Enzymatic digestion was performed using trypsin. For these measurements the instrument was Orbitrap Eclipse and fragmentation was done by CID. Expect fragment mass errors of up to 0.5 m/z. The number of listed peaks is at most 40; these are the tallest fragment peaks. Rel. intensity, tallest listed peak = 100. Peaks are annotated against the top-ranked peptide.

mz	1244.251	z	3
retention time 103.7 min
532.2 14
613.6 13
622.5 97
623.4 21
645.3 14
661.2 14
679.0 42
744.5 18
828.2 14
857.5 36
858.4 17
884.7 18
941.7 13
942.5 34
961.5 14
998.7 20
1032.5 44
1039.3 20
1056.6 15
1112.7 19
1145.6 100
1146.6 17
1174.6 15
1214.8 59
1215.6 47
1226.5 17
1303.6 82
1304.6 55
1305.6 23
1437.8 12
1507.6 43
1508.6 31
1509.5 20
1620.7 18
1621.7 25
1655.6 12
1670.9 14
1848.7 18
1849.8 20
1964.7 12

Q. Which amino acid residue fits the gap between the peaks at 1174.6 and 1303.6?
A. Between the peaks lies a gap of 129.0, matching glutamate (E), for which the residue mass is 129.0.

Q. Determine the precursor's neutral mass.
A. Take the m/z, subtract 1.00728, multiply what remains by 3, and you get 3729.731 Da.

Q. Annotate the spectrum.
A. 532.2 y4 | 622.5 y10++ or y15-H2O+++ | 645.3 b4 | 661.2 y5 | 679.0 y11++ | 744.5 b5 | 857.5 b6 | 858.4 b6 M+1 | 941.7 y15++ | 998.7 y16++ | 1032.5 y8 | 1039.3 b17++ | 1112.7 b18++ | 1174.6 b9 | 1214.8 y20++ | 1226.5 y10-NH3 | 1303.6 b10 | 1304.6 b10 M+1 | 1437.8 y24++ | 1507.6 y12 | 1508.6 y12 M+1 | 1620.7 b13 | 1621.7 y28++ | 1848.7 b15 | 1849.8 b15 M+1

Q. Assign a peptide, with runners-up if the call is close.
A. [+304.2071]-SPGVVISDDEPGYDLDLFC[+47.9847]IPNHYAEDLER
Assignment confidence: probable, 85%
Not ruled out: something unlisted (outside chance, 15%)

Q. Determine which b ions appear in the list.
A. b4, b5, b6, b9, b10, b13, b15, b17 and b18.

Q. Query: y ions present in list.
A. y4, y5, y8, y11, y12, y15, y16, y20, y24 and y28.

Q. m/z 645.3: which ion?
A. m/z 645.3 represents b4, namely the first 4 residues (SPGV), charge 1+.